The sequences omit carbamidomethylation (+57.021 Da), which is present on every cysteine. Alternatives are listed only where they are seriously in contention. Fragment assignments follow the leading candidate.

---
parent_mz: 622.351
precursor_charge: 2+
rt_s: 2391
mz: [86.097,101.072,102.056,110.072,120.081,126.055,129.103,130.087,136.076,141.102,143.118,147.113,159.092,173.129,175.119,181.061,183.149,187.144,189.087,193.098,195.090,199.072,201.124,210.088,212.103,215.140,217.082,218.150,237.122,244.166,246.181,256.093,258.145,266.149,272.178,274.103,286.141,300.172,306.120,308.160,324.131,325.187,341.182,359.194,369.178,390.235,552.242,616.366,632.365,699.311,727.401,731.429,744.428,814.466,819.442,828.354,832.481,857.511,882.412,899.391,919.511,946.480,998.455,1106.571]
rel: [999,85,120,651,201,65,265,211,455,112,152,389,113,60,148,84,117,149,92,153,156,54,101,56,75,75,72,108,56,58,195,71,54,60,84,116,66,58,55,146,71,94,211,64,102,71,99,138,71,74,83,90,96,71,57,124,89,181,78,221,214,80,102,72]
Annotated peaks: 147.113 is y1 +K | 246.181 is y2 +V | 390.235 is y4 +SG | 632.365 is y6 +EI | 731.429 is y7 +V | 832.481 is y8 +T | 919.511 is y9 +S | 212.103 is b2 +NP | 325.187 is b3 +L | 129.103 is y1-H2O | 130.087 is y1-NH3 | 814.466 is y8-H2O | 308.160 is b3-NH3 | 258.145 is internal ISG | 86.097 is immonium L/I | 102.056 is immonium E
Candidates:
  NPLSTVEISGVK (0.99)
Mods: none
Calculated mass: 1242.6820 Da
Backbone bonds with an ion: 8 of 11
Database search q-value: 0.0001
Precursor neutral mass: 1242.687 Da

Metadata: The sample was digested using trypsin. Precursor fragmentation: HCD.